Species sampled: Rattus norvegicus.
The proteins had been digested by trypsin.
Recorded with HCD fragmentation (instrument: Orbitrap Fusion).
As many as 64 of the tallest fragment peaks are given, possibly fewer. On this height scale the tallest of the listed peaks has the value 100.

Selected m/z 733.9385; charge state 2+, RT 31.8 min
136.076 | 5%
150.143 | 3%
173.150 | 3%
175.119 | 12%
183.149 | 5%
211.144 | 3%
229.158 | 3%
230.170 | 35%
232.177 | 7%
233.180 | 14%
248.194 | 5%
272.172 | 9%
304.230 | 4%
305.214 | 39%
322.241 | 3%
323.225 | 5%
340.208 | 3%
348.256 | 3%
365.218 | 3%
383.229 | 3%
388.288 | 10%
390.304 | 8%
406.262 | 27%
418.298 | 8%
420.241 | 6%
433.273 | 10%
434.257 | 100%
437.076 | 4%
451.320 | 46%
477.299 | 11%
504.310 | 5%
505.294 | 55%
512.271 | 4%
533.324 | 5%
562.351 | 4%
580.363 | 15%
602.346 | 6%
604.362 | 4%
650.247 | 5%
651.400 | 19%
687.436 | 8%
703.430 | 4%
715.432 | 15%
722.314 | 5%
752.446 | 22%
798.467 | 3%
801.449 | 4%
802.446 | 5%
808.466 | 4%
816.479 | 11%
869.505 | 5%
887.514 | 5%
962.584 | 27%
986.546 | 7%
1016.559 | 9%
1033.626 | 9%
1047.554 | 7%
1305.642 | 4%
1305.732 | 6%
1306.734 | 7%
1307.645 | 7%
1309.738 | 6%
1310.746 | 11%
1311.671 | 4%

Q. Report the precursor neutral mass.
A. From (m/z − 1.00728) × 2 we get 1465.862 Da.

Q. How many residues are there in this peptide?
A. Length: 8 residues.

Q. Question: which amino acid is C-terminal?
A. Lysine [K].

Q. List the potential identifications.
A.
  (tmtpro)-EAPLTAEK(tmtpro), 99%

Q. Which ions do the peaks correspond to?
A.
183.15,internal PL-CO
211.14,internal PL
305.21,intact tag
383.23,internal APLT
406.26,a1
433.27,y5 2+
434.26,b1
451.32,y1
477.30,a2
505.29,b2
512.27,internal PLTAE
562.35,y2-H2O
580.36,y2
602.35,b3
651.40,y3
687.44,a4
715.43,b4
752.45,y4
798.47,b5-H2O
816.48,b5
869.51,b6-H2O
887.51,b6
962.58,y6
1016.56,b7
1033.63,y7

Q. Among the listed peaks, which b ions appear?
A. b1, b2, b3, b4, b5, b6 and b7.

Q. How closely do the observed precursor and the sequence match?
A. The deviation from the calculated m/z of 733.9391 is -0.9 ppm.

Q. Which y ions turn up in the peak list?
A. y1, y2, y3, y4, y5, y6 and y7.